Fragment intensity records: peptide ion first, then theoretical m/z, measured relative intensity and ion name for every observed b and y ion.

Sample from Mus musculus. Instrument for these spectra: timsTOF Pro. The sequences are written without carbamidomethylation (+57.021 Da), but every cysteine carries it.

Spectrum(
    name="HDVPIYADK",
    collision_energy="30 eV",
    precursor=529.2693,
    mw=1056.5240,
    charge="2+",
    peak_list=[(333.177, 0.913, "y3"), (352.162, 0.630, "b3"), (449.214, 0.576, "b4"), (496.240, 0.707, "y4"), (562.298, 0.630, "b5"), (609.324, 0.228, "y5"), (706.377, 1.000, "y6"), (725.362, 0.620, "b6"), (796.399, 0.239, "b7"), (805.445, 0.870, "y7"), (911.426, 0.348, "b8"), (920.472, 0.478, "y8")]
)

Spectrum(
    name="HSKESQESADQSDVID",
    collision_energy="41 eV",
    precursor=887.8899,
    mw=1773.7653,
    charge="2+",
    peak_list=[(346.197, 1.000, "y3"), (482.236, 0.688, "b4"), (676.315, 0.545, "y6"), (697.326, 0.922, "b6"), (791.342, 0.286, "y7"), (826.369, 0.844, "b7"), (913.401, 0.818, "b8"), (949.411, 0.351, "y9"), (984.438, 0.428, "b9"), (1099.465, 0.610, "b10")]
)

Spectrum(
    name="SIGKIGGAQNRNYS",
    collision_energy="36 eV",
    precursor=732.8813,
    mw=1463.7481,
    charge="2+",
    peak_list=[(386.240, 0.914, "b4"), (499.324, 1.000, "b5"), (556.345, 0.257, "b6"), (781.359, 0.286, "y6"), (852.396, 0.286, "y7"), (909.417, 0.557, "y8"), (926.505, 0.757, "b10"), (966.439, 0.771, "y9"), (1079.523, 0.943, "y10")]
)